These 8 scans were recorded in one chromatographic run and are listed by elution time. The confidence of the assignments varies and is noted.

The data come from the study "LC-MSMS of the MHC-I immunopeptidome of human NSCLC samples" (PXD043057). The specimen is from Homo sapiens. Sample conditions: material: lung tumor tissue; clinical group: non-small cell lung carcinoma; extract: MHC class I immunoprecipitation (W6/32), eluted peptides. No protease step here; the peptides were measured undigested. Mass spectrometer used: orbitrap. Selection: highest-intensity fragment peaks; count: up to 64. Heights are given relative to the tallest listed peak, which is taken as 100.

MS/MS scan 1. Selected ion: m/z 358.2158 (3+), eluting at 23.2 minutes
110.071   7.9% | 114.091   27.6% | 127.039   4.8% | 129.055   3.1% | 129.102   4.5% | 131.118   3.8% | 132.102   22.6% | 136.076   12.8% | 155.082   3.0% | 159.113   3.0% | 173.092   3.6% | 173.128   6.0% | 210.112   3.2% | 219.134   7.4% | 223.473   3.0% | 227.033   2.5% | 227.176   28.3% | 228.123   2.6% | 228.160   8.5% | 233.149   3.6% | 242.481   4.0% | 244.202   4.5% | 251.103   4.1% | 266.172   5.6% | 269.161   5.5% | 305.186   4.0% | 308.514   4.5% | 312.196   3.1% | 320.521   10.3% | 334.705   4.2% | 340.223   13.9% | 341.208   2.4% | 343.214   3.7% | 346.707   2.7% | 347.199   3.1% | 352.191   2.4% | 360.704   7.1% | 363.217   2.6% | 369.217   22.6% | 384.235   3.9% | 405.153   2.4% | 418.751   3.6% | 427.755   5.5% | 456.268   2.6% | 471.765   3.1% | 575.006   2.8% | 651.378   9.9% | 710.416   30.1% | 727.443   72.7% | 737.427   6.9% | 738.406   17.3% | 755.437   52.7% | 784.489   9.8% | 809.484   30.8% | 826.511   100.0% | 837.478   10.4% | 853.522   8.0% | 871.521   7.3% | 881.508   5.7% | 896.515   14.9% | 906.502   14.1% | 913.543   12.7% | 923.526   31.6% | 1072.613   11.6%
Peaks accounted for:
- y1+, 132.102
- y2+, 219.134
- b5++, 334.705
- b6+, 755.437
- b7++, 427.755
- y1-H2O+, 114.091
- b5-NH3+, 651.378
- b6-H2O+, 737.427
- b6-NH3+, 738.406
- b6-H2O++, 369.217
- b7-NH3+, 837.478
- b7-H2O++, 418.751
- b8-H2O+, 923.526
- a6+, 727.443
Assignment: RRRAQSVSL (prob. 0.90)
Molecular formula: C43H81N19O13
Precursor error: -0.5 ppm

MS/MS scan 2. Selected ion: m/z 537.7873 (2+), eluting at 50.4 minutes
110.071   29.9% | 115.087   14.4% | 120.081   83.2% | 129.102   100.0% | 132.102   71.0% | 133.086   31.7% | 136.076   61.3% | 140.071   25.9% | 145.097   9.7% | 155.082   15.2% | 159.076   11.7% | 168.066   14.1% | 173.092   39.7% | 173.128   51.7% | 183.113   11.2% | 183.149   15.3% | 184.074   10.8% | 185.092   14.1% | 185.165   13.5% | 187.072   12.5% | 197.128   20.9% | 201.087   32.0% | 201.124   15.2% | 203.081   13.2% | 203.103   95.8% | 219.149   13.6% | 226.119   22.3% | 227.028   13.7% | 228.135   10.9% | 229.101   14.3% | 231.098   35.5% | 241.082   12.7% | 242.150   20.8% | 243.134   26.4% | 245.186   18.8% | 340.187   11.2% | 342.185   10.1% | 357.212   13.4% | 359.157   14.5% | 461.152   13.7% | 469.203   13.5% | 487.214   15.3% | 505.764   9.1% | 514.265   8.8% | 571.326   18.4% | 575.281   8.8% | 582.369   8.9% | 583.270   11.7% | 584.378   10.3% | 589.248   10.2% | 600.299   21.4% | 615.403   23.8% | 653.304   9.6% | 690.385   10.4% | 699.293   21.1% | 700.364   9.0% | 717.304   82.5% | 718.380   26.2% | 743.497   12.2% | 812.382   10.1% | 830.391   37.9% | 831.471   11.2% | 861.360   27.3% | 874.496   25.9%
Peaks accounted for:
- y1+, 132.102
- y2+, 245.186
- b2+, 231.098
- b4+, 461.152
- b5+, 589.248
- b6+, 717.304
- b6++, 359.157
- b7+, 830.391
- b6-H2O+, 699.293
- b7-H2O+, 812.382
- a2+, 203.103
- internal DDKQ, 487.214
Assignment: TEDDKQLLL (prob. 0.95)
Molecular formula: C46H79N11O18
Precursor error: -0.4 ppm

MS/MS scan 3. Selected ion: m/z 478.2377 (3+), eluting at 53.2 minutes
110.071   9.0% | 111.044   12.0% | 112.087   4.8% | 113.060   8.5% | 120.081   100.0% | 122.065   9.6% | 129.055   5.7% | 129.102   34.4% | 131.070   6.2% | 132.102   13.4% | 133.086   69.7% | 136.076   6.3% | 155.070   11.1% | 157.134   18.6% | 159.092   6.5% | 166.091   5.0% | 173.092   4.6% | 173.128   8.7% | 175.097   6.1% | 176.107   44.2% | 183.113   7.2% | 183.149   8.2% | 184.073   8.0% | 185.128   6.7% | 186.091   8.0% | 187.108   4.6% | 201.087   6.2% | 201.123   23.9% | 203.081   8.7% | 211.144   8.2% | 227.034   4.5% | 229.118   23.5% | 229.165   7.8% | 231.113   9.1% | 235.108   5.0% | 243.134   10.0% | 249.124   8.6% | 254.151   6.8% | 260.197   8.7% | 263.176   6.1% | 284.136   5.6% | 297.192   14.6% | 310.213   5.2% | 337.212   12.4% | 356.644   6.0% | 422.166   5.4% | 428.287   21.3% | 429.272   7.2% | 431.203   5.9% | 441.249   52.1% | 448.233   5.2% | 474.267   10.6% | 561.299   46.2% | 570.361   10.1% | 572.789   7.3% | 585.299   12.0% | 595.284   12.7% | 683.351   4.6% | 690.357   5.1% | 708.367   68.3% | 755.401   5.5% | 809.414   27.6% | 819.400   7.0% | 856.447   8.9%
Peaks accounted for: -
Assignment: no reliable match

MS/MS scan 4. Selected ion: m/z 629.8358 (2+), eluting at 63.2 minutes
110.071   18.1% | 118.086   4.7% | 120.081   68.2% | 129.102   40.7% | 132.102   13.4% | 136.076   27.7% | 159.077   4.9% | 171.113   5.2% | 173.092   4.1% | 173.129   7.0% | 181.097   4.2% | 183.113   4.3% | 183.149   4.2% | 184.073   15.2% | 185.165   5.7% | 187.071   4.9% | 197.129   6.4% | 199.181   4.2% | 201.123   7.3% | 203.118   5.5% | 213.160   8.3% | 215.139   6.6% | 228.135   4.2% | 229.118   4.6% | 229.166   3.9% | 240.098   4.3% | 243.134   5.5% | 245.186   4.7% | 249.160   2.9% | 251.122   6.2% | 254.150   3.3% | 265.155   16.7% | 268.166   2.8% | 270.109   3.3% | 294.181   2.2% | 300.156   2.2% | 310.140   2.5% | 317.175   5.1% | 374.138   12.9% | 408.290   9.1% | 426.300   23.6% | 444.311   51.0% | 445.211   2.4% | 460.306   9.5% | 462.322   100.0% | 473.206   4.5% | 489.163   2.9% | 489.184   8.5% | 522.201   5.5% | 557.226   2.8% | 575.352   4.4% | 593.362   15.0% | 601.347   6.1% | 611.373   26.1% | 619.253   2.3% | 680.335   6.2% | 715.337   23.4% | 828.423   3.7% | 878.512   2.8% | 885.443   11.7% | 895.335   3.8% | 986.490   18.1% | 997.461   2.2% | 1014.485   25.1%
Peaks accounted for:
- y1+, 132.102
- y2+, 245.186
- b6+, 715.337
- b7+, 828.423
- b8+, 885.443
- b9+, 1014.485
- b9-NH3+, 997.461
- a9+, 986.490
Assignment: REVNTDLGELL (prob. 0.90)
Molecular formula: C53H91N15O20
Precursor error: +0.4 ppm

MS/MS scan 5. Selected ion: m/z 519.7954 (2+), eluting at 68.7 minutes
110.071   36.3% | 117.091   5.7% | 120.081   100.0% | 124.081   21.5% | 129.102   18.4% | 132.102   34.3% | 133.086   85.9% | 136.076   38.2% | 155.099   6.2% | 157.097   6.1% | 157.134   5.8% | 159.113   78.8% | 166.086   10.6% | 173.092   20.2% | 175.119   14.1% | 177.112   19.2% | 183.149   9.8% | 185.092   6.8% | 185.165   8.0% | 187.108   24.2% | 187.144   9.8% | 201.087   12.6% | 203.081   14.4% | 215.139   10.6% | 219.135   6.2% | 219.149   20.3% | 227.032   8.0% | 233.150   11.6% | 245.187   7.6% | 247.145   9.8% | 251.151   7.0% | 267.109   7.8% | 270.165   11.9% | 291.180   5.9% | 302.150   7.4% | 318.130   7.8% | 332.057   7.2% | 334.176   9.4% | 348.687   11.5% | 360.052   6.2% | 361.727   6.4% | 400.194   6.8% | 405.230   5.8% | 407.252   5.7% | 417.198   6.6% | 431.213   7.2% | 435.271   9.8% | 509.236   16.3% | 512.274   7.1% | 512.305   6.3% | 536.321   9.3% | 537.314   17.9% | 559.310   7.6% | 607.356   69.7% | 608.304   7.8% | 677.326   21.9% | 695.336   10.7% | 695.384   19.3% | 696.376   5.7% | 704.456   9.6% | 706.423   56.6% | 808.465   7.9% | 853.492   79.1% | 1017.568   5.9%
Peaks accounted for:
- y1+, 132.102
- y2+, 245.187
- b2+, 267.109
- b4+, 509.236
- b5+, 608.304
- b6+, 695.336
- b6-H2O+, 677.326
- immonium H, 110.071
Assignment: HEELVSVLI (prob. 0.90)
Molecular formula: C47H79N11O15
Precursor error: +0.5 ppm

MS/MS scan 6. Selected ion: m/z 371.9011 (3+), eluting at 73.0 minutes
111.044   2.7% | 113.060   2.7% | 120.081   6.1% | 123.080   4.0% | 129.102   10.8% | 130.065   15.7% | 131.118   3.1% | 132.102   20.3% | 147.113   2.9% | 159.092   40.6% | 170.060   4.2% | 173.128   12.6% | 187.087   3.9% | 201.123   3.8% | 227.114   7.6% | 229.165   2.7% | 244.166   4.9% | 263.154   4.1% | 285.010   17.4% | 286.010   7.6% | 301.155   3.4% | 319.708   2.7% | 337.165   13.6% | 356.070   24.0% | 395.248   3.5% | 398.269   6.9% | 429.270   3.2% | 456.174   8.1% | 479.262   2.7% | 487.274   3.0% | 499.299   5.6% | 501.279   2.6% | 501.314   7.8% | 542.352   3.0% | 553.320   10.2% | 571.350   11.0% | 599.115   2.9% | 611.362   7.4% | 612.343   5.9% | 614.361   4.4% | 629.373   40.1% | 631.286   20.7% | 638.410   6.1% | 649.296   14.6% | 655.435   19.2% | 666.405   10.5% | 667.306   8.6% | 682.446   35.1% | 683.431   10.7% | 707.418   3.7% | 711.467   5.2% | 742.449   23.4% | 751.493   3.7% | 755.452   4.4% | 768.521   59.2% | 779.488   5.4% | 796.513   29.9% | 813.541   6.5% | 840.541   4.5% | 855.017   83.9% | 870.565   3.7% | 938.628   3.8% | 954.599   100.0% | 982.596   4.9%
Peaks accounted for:
- y1+, 132.102
- b6+, 683.431
- b7+, 796.513
- b8+, 982.596
- b2-NH3+, 227.114
- b5-NH3+, 553.320
- b6-NH3+, 666.405
- b7-NH3+, 779.488
- a6+, 655.435
- a7+, 768.521
- a8+, 954.599
- immonium W, 159.092
Assignment: SRLGRILWL (prob. 0.95)
Molecular formula: C52H88N16O11
Precursor error: -0.3 ppm

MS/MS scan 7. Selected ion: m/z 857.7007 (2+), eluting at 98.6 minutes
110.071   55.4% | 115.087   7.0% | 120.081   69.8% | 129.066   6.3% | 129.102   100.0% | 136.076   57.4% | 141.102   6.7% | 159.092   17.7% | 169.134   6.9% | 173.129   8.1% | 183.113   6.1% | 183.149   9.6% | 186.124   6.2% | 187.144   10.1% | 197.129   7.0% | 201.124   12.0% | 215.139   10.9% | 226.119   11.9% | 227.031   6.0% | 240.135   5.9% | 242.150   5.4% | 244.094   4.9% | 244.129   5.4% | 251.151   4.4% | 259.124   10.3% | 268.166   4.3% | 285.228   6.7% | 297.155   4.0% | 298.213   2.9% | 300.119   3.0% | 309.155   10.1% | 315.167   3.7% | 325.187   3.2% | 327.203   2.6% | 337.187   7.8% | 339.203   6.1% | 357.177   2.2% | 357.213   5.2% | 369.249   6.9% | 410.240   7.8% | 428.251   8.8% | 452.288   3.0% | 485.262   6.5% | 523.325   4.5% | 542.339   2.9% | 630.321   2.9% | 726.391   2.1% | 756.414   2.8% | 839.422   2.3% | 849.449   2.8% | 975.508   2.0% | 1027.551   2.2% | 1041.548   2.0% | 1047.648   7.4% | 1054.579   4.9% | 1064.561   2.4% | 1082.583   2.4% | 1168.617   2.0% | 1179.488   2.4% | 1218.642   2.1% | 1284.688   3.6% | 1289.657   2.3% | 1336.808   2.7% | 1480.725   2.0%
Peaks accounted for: -
Assignment: no confident match

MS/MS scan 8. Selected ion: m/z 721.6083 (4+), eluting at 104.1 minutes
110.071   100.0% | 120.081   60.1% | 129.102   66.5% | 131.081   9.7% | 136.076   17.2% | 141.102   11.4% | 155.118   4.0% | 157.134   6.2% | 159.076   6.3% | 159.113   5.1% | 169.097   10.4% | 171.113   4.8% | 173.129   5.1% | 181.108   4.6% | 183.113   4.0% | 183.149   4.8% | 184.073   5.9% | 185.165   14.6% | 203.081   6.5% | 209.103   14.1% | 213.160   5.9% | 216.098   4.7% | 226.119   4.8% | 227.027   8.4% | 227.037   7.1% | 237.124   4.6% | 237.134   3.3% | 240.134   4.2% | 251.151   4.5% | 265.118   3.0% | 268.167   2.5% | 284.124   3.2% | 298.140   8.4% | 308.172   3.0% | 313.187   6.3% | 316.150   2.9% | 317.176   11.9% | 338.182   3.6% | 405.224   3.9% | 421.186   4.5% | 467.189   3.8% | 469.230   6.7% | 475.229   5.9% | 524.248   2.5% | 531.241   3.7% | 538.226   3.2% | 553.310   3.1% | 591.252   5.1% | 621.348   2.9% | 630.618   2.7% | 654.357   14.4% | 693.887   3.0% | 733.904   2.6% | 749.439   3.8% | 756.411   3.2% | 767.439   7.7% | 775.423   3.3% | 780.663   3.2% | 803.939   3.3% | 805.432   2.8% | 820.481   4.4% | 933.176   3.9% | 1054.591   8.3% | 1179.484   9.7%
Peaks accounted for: -
Assignment: unknown